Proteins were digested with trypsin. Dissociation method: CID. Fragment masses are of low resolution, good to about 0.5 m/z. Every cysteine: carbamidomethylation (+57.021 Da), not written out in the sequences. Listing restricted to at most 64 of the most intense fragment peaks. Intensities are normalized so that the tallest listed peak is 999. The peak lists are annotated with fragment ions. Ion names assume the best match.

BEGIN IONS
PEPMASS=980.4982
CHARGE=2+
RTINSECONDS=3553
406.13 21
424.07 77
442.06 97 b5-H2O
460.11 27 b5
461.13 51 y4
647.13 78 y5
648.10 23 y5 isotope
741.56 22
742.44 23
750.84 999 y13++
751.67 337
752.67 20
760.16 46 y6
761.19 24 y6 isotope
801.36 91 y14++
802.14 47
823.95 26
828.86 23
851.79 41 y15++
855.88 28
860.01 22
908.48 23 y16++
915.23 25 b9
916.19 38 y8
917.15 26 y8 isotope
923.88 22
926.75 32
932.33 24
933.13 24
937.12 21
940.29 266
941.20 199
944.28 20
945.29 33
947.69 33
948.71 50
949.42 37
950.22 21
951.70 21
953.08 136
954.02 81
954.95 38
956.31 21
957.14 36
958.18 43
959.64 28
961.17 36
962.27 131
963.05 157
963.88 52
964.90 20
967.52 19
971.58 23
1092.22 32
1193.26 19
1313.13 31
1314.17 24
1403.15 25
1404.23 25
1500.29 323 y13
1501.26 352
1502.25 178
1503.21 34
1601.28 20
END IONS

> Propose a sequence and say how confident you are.
GSLTTPPCTEGVIWTVNK (almost certain, 99%)

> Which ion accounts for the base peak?
The ion observed at m/z 750.84 is y13++. It represents the last 13 residues (PPCTEGVIWTVNK), charge 2+.